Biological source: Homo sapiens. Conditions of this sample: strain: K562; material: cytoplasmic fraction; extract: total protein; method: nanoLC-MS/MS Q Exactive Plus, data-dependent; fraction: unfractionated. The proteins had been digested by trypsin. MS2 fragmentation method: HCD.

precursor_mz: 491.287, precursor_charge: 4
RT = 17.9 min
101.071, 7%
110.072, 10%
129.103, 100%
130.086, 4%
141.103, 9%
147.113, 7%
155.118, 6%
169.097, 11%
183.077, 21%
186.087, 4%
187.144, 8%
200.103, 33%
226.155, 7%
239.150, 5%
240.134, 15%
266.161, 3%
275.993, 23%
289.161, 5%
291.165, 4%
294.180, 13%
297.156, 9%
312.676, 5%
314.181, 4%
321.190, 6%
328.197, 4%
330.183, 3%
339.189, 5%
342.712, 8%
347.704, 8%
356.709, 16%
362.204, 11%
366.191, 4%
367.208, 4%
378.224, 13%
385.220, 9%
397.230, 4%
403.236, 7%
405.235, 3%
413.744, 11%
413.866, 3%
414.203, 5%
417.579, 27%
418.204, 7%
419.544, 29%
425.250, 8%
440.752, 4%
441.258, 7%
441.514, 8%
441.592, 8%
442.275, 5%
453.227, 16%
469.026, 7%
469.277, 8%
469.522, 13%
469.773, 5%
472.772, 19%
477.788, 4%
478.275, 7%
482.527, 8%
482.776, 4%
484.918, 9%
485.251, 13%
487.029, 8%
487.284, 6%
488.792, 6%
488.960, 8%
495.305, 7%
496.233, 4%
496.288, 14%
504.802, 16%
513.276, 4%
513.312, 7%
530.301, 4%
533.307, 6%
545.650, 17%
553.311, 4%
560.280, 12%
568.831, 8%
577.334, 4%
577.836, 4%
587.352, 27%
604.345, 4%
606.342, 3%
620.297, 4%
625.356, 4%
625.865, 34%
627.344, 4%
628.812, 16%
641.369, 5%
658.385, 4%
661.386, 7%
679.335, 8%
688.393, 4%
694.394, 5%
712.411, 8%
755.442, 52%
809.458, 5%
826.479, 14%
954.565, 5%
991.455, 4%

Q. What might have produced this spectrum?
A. AQKGQKAPAQKAPAPKASGK - almost certain

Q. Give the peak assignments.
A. 101.07 is imm. Q, 129.10 is y1-H2O, 130.09 is y1-NH3, 141.10 is int(AP-CO), 147.11 is y1, 169.10 is int(AP), 183.08 is b2-NH3, 186.09 is int(GQ), 200.10 is b2, 226.16 is int(PK), 240.13 is int(APA), 291.17 is y3, 294.18 is y6++, 297.16 is int(PAQ), 312.68 is b6-NH3++, 314.18 is int(QKG), 321.19 is b6++, 328.20 is b3, 347.70 is b7-H2O++, 356.71 is b7++, 362.20 is y4, 367.21 is b4-H2O, 378.22 is y8++, 385.22 is b4, 403.24 is b12+++, 405.24 is b8++, 413.74 is y9++, 417.58 is y13+++, 425.25 is int(QKAP), 440.75 is b9++, 441.26 is y14+++, 441.51 is y18++++, 441.59 is y14+++ M+1, 442.28 is int(KGQK), 469.28 is y10-NH3++, 477.79 is y10++, 487.03 is p-NH3++++, 487.28 is p-NH3++++ M+1, 496.29 is int(PAQKA), 513.28 is b5, 533.31 is y11-NH3++, 545.65 is y17+++, 568.83 is b11++, 577.33 is y12++, 577.84 is y12++ M+1, 587.35 is y6, 604.35 is b12++, 625.87 is y13++, 641.37 is b6, 658.39 is y7, 661.39 is y14++, 688.39 is b14++, 694.39 is b7-H2O, 712.41 is b7, 755.44 is y8, 809.46 is b8, 826.48 is y9, 954.57 is y10